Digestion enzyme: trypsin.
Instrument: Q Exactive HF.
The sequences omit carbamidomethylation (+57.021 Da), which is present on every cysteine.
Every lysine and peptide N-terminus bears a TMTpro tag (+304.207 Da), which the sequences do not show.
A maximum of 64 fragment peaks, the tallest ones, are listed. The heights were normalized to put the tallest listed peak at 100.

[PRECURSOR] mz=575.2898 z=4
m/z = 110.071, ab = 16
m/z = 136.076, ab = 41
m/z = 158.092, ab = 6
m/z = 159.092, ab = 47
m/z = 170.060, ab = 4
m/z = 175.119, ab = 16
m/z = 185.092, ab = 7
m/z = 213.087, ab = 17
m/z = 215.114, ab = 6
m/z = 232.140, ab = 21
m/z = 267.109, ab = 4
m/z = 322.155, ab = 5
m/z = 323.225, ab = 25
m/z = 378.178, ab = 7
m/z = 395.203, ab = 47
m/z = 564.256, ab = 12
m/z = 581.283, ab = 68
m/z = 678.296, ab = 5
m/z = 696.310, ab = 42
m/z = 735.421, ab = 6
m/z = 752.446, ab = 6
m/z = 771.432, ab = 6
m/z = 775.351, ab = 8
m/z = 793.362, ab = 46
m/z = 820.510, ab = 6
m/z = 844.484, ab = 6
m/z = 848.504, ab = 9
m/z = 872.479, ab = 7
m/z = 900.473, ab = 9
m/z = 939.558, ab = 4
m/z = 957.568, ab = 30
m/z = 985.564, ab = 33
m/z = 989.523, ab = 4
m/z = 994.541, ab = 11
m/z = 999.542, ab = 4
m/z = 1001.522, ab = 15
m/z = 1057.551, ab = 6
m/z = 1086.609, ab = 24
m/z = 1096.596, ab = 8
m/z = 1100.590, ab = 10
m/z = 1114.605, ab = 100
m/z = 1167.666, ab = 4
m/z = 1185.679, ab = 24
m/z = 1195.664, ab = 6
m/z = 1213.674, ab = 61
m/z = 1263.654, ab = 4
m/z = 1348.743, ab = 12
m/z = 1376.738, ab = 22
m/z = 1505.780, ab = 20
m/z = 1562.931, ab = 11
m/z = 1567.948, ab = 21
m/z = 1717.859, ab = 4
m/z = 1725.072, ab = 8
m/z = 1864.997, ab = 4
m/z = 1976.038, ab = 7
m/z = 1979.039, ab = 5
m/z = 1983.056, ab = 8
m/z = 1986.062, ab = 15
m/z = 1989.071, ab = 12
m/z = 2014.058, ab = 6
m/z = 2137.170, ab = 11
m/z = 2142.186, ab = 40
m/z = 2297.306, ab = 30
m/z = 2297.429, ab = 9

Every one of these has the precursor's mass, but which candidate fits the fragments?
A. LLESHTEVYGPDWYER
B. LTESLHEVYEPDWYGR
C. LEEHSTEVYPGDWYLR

Answer: B, LTESLHEVYEPDWYGR.

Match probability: 99%
Matched peaks:
- immonium H, 110.07
- immonium Y, 136.08
- y1-NH3, 158.09
- immonium W, 159.09
- y1, 175.12
- int. PD-CO, 185.09
- int. PD, 213.09
- y2-NH3, 215.11
- y2, 232.14
- int. HE, 267.11
- y3-NH3, 378.18
- y3, 395.20
- y4-NH3, 564.26
- y4, 581.28
- y5-H2O, 678.30
- y5, 696.31
- b4, 735.42
- y6-H2O, 775.35
- y6, 793.36
- a5, 820.51
- b5, 848.50
- a6, 957.57
- b6, 985.56
- a7, 1086.61
- b7-H2O, 1096.60
- b7, 1114.61
- a8, 1185.68
- b8-H2O, 1195.66
- b8, 1213.67
- a9, 1348.74
- b9, 1376.74
- b10, 1505.78
- b12, 1717.86